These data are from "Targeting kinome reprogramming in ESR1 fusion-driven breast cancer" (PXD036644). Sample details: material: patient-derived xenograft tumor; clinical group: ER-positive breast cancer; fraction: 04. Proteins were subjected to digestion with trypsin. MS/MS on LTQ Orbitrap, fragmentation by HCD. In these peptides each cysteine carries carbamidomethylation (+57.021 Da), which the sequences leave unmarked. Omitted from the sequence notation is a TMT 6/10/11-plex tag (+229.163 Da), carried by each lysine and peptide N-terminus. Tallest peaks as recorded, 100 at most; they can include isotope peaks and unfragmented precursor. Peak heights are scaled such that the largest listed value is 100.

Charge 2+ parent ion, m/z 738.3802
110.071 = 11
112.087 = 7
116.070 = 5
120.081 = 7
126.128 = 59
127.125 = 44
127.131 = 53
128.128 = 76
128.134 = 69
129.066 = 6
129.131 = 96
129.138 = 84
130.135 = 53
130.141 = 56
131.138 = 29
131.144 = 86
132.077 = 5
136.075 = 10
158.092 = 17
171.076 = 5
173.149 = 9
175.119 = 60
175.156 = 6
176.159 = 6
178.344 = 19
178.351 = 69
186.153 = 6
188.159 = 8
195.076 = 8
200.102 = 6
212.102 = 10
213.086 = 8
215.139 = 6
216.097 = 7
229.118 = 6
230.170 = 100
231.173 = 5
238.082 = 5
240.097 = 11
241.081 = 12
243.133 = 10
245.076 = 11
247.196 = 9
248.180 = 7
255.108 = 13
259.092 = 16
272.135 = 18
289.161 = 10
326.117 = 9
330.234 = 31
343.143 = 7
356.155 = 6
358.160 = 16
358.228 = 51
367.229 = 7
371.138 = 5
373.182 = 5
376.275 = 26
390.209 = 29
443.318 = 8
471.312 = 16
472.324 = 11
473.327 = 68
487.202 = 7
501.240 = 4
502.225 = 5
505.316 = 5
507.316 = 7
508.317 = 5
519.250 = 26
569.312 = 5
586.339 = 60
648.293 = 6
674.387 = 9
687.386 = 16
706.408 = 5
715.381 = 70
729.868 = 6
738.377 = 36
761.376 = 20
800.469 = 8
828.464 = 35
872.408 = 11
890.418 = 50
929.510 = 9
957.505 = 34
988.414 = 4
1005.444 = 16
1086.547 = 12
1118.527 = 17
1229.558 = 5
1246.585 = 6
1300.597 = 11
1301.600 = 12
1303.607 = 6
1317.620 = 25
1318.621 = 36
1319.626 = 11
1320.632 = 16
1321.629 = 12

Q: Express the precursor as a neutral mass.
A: 1474.746 Da, which is the difference m/z − 1.00728 multiplied by 2.

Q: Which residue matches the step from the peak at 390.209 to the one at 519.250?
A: That is a gap of 129.041, so it matches glutamate (E) (residue mass 129.043).

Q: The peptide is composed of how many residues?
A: Length: 10 residues.

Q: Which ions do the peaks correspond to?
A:
175.119 y1 +R
289.161 y2 +N
390.209 y3 +T
519.250 y4 +E
648.293 y5 +E
761.376 y6 +L
890.418 y7 +E
1005.444 y8 +D
1118.527 y9 +I
358.228 b1 +Q
471.312 b2 +I
586.339 b3 +D
715.381 b4 +E
828.464 b5 +L
957.505 b6 +E
1086.547 b7 +E
158.092 y1-NH3
272.135 y2-NH3
373.182 y3-NH3
501.240 y4-H2O
502.225 y4-NH3
872.408 y7-H2O
988.414 y8-NH3
569.312 b3-NH3
330.234 a1
443.318 a2
687.386 a4
800.469 a5
929.510 a6
729.868 p-NH3^2
738.377 p^2
215.139 int EL-CO
216.097 int TN
229.118 int ID
241.081 int EE-H2O
243.133 int EL
245.076 int DE
259.092 int EE
358.160 int IDE
487.202 int DELE
112.087 imm. R-NH3
230.170 intact tag
126.128 tag reporter
127.125 tag reporter
127.131 tag reporter
128.128 tag reporter
128.134 tag reporter
129.131 tag reporter
129.138 tag reporter
130.135 tag reporter
130.141 tag reporter
131.138 tag reporter
131.144 tag reporter
231.173 intact tag+i

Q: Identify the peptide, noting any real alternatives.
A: QIDELEETNR
Match confidence: 0.99
Alternatives: none

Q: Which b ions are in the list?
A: b1, b2, b3, b4, b5, b6 and b7.

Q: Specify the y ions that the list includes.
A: y1, y2, y3, y4, y5, y6, y7, y8 and y9.

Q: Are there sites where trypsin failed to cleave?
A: No, none.

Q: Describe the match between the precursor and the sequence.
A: Using the theoretical m/z of 738.3806, one obtains an error of -0.5 ppm.